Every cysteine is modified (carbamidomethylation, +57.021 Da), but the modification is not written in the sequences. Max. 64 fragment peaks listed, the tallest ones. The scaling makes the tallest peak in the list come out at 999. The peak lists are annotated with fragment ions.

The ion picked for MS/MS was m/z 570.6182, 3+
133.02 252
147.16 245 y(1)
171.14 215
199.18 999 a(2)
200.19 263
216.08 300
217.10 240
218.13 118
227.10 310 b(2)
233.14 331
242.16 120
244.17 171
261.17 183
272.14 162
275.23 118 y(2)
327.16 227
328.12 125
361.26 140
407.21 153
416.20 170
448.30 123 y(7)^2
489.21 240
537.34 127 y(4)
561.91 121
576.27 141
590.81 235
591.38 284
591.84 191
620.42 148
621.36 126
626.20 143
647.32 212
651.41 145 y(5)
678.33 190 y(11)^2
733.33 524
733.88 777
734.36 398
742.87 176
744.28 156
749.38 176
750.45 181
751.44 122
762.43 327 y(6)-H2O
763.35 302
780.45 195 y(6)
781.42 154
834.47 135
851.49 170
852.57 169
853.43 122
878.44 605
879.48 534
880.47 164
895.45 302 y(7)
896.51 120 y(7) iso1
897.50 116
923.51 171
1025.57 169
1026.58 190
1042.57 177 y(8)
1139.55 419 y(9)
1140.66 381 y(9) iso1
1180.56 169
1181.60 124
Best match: LIQSEPFDENDFKK
Probability correct: 99%
Formula: C77H116N18O26
Calculated mass: 1708.8308 Da
Bonds covered: 10 of 13
Source protein: Peptidase M20 (Nmar_0692, A9A499)
Position in protein: 258-271
Organism: Nitrosopumilus maritimus
Precursor neutral mass: 1708.833 Da
Order not fixed by the main ion series: S4-E5, D11-F12

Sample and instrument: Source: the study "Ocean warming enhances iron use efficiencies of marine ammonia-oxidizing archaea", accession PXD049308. Sample: Nitrosopumilus maritimus SCM1. Sample conditions: strain: SCM1; material: whole cells; medium: trace metal clean medium with 1 mM ammonia. Digested with trypsin. The measurements were made on Orbitrap Fusion. Fragment masses are of low resolution, good to about 0.5 m/z.